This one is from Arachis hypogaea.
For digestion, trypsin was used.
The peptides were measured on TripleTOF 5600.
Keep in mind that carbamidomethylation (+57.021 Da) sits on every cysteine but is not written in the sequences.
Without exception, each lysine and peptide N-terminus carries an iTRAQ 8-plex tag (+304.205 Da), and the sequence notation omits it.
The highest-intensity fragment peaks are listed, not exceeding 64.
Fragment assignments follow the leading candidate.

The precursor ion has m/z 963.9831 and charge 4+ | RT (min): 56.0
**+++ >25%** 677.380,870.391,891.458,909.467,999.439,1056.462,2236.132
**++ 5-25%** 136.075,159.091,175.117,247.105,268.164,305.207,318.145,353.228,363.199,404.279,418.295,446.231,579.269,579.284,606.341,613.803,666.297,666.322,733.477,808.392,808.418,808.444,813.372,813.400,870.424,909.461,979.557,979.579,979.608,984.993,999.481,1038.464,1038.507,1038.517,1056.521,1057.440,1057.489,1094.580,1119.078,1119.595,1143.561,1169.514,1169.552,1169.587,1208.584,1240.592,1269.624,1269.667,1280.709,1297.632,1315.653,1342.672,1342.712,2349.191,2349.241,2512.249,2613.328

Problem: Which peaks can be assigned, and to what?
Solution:
* 136.075 = imm(Y)
* 159.091 = imm(W)
* 175.117 = y1
* 268.164 = int PGI
* 353.228 = int PVR
* 363.199 = y3
* 404.279 = b1
* 579.269 = y5
* 606.341 = b3
* 666.297 = y6
* 677.380 = b4
* 808.418 = b5
* 813.372 = y7
* 870.391 = y8
* 870.424 = y24 3+
* 891.458 = b6-H2O
* 909.467 = b6
* 984.993 = b15 2+
* 999.439 = y9
* 1038.464 = y10-H2O
* 1038.517 = b7-H2O
* 1056.462 = y10
* 1056.521 = b7
* 1119.078 = y21 2+
* 1143.561 = b8
* 1169.552 = y11
* 1240.592 = y12
* 1269.624 = y23 2+
* 1297.632 = b10-H2O
* 1315.653 = b10
* 1342.672 = b22 2+
* 2236.132 = b18
* 2349.241 = b19
* 2512.249 = b20
* 2613.328 = b21

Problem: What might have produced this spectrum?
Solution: VSDAMTFSTAWDPVRPGIIYTALGEGFSSESTR (very strong)

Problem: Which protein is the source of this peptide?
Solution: Dipeptidylpeptidase IV N-terminal domain-containing protein (Ahy_A08g038268, A0A445BT13), residues 441 to 473; number of other genes with the same peptide: 1.

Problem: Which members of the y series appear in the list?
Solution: y1, y3, y5, y6, y7, y8, y9, y10, y11, y12, y21, y23 and y24.

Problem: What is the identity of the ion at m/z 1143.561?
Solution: It is b8 at m/z 1143.561: the first 8 residues (VSDAMTFS), charge 1+.

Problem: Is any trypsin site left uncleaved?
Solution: No missed cleavages.